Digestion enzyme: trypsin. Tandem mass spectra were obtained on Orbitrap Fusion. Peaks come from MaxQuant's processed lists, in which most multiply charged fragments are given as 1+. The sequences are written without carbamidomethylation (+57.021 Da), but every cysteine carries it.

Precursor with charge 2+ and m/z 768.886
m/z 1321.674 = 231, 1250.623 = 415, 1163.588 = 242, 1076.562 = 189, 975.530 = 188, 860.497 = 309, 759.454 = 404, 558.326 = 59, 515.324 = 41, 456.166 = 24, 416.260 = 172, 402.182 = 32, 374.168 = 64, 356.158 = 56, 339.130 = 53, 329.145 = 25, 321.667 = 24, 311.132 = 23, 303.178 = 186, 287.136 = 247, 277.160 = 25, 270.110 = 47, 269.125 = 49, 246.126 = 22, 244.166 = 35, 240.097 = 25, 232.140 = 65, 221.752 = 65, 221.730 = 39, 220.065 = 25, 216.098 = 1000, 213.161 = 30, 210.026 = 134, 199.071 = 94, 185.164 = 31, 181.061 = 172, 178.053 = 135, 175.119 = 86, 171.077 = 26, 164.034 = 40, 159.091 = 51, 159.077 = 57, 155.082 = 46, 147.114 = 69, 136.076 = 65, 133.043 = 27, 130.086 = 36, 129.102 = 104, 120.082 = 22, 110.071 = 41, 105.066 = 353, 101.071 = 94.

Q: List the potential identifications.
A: SQASSTDTPFVIAGR (prob. 99%)

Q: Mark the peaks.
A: {"101.071": "immonium Q", "120.082": "immonium F", "159.077": "int AS", "175.119": "y1", "185.164": "int VI-CO", "199.071": "b2-NH3", "213.161": "int VI", "216.098": "b2", "232.140": "y2", "269.125": "b3-H2O", "270.110": "b3-NH3", "287.136": "b3", "303.178": "y3", "356.158": "b4-H2O", "374.168": "b4", "416.260": "y4", "515.324": "y5", "759.454": "y7", "860.497": "y8", "975.530": "y9", "1076.562": "y10", "1163.588": "y11", "1250.623": "y12", "1321.674": "y13"}

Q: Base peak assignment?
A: mz=216.098; ion=b2; description=the first 2 residues (SQ), charge 1+

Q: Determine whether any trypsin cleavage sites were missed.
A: None.